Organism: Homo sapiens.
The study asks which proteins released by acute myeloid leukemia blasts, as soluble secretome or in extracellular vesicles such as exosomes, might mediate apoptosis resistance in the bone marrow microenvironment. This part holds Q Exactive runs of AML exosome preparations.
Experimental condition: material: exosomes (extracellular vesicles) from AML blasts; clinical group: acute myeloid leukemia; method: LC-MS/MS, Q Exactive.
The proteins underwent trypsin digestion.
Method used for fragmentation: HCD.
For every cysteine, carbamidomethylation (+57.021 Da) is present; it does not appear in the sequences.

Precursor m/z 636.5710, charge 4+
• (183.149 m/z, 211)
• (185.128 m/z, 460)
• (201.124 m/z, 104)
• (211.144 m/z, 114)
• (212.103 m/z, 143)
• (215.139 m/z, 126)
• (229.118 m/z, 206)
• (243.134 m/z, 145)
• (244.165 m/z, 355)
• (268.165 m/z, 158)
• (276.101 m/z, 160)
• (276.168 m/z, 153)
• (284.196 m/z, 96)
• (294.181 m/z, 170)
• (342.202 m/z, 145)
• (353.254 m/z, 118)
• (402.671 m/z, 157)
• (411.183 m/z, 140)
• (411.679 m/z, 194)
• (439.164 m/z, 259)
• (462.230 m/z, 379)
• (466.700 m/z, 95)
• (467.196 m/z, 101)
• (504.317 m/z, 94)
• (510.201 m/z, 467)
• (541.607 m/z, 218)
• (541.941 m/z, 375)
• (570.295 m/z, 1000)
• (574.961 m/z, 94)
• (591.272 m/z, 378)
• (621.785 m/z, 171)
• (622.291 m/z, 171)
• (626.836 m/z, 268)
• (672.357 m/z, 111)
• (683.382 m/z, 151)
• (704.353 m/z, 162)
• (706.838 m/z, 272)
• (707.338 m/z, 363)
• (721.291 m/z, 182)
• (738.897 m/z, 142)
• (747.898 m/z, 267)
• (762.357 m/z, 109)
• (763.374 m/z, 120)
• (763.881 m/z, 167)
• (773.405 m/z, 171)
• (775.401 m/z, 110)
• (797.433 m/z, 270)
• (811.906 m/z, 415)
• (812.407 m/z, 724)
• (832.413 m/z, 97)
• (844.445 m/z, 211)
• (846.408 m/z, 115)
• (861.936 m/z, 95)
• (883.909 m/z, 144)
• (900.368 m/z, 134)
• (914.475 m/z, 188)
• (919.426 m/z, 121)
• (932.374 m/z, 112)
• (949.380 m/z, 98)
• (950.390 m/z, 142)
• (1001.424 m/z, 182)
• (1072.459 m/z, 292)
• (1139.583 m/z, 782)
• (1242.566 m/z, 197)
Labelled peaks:
mz,ion
570.295,y10++
1139.583,y10
510.201,b4
797.433,y14++
626.836,y11++
747.898,y13++
439.164,b3
914.475,y8
721.291,b6
294.181,y2
276.101,b2
276.168,y2-H2O
683.382,y12++
342.202,int VEI
212.103,b2-CH4SO
738.897,y13-H2O++
504.317,y4
Suggested sequence: M(+15.99)QYAPNTQVEILPQGHESPIFK (near certain, 99%)
Theoretical neutral mass: 2542.2526 Da | Error: +0.9 ppm